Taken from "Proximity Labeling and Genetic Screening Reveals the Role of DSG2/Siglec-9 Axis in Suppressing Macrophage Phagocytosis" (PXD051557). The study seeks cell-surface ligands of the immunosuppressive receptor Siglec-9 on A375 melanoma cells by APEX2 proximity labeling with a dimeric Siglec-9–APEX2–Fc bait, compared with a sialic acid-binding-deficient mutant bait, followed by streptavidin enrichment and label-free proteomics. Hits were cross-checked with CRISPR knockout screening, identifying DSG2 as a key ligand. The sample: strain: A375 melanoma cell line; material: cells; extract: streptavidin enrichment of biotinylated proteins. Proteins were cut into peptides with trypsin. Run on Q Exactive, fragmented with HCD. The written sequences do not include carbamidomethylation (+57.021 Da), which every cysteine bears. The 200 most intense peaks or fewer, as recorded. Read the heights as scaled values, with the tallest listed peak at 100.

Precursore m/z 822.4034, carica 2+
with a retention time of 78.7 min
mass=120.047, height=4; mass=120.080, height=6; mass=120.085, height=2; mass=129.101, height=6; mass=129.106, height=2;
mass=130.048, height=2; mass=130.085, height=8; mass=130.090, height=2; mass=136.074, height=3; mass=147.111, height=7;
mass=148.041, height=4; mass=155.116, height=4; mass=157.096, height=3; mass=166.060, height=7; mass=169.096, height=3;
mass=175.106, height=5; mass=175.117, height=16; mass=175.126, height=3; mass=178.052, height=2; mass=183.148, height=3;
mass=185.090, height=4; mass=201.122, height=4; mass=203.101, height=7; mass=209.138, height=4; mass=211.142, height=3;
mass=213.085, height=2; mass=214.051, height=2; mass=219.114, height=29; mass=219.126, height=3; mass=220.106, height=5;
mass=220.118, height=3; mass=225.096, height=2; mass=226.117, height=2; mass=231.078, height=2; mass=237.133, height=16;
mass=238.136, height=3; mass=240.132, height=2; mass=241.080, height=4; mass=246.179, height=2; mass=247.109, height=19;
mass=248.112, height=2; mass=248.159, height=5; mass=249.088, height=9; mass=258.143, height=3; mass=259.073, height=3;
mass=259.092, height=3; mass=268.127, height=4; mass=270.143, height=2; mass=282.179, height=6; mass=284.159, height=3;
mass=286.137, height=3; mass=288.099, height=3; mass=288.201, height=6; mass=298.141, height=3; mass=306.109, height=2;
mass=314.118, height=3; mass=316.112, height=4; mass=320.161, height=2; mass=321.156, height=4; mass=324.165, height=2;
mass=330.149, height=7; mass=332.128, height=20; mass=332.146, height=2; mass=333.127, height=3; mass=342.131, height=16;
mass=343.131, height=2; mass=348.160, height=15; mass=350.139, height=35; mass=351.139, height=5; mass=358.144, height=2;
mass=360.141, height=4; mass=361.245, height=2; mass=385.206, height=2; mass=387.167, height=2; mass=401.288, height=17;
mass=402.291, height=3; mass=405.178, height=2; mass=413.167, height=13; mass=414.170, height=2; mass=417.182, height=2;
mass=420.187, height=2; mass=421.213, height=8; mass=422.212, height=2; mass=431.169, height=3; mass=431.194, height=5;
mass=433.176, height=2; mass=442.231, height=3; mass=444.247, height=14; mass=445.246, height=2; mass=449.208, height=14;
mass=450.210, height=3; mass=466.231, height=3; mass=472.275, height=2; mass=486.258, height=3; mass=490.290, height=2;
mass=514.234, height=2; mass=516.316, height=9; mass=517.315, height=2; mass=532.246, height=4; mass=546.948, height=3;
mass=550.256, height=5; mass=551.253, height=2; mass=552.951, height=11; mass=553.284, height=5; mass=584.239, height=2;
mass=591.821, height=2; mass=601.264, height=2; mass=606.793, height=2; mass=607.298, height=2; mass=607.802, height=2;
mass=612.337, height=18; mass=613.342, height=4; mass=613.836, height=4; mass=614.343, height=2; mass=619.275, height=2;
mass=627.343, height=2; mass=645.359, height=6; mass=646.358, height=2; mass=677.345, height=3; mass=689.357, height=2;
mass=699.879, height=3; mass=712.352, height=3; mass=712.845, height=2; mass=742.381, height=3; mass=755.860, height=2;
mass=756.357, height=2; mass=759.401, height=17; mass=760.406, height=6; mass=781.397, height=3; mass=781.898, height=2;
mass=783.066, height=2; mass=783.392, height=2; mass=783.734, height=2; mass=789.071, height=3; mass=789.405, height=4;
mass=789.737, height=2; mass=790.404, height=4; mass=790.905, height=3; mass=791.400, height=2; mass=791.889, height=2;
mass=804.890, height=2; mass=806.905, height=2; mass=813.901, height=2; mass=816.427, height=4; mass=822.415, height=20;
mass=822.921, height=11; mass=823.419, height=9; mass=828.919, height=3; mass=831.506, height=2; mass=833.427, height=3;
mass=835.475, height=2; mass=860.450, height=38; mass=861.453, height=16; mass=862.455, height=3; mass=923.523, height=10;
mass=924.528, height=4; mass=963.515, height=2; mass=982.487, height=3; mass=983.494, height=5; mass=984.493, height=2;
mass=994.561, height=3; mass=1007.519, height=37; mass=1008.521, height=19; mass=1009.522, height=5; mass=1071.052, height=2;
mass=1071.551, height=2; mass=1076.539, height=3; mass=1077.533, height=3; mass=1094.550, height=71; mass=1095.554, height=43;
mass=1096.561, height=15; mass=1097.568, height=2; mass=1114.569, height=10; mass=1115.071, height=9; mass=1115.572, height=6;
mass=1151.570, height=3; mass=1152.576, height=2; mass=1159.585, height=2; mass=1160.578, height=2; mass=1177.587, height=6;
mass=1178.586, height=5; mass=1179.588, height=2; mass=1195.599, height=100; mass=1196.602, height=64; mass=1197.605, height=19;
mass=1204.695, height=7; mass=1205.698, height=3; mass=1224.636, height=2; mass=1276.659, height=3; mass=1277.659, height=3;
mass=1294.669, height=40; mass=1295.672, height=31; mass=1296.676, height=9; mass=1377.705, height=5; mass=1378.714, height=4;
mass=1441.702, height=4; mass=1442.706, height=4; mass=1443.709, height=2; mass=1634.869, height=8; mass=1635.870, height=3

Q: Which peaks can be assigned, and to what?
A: y1 at 175.117; y2 at 288.201; y3 at 401.288; y4 at 516.316; y5 at 645.359; y6 at 759.401; y7 at 860.450; y8 at 1007.519; y9 at 1094.550; y10 at 1195.599; y11 at 1294.669; y12 at 1441.702; b2 at 203.101; b3 at 350.139; b4 at 449.208; b5 at 550.256; y5-H2O at 627.343; y6-NH3 at 742.381; y9-H2O at 1076.539; y10-H2O at 1177.587; y11-H2O at 1276.659; y12-CH4SO at 1377.705; y12-H2O++ at 712.352; y12-NH3++ at 712.845; b2-H2O at 185.090; b3-H2O at 332.128; b4-CH4SO at 385.206; b4-H2O at 431.194; b5-CH4SO at 486.258; b5-H2O at 532.246; b6-H2O at 619.275; a2 at 175.106; a4 at 421.213; precursor-CH4SO++ at 790.404; int VT at 201.122; int TM(ox)V-H2O at 330.149; int TM(ox)V at 348.160; F immonium at 120.080; b3 iso1 at 351.139; y3 iso1 at 402.291; a4 iso1 at 422.212; b4 iso1 at 450.210; y4 iso1 at 517.315; y5 iso1 at 646.358; y6 iso1 at 760.406; precursor-CH4SO++ iso1 at 790.905; precursor-CH4SO++ iso2 at 791.400; y7 iso1 at 861.453; y7 iso2 at 862.455; y8 iso1 at 1008.521; y8 iso2 at 1009.522; y9-H2O iso1 at 1077.533; y9 iso1 at 1095.554; y9 iso2 at 1096.561; y9 iso3 at 1097.568; y10-H2O iso1 at 1178.586; y10-H2O iso2 at 1179.588; y10 iso1 at 1196.602; y10 iso2 at 1197.605; y11-H2O iso1 at 1277.659; y11 iso1 at 1295.672; y11 iso2 at 1296.676; y12-CH4SO iso1 at 1378.714; y12 iso1 at 1442.706; y12 iso2 at 1443.709

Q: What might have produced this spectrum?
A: TTM(ox)VTSFTNEDLLR
How sure: 99%

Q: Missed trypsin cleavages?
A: Zero.

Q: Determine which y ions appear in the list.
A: y1, y2, y3, y4, y5, y6, y7, y8, y9, y10, y11 and y12.

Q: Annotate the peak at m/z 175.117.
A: The annotation at m/z 175.117 is y1, which stands for the last residue (R), charge 1+.